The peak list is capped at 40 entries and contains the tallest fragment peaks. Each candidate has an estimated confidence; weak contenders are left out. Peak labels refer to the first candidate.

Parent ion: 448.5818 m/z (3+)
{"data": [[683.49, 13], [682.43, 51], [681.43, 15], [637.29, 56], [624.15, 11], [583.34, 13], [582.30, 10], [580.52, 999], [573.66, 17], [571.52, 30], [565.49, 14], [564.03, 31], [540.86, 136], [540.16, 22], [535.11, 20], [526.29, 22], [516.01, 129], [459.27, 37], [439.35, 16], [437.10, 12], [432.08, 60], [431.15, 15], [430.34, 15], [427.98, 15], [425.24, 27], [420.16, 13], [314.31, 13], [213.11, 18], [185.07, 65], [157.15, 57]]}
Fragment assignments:
* 580.52 = y9^2
* 516.01 = y8^2
* 185.07 = b2
* 637.29 = y10^2
Peptide: ALEKELEQ(+0.98)ARR (favoured, 65%)
Observed mass: 1342.724 Da

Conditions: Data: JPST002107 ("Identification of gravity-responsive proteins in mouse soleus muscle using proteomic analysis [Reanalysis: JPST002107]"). Organism: Mus musculus. Digested with trypsin. Instrument = LTQ Orbitrap Elite; fragmentation = CID. Fragment tolerance: 0.5 m/z.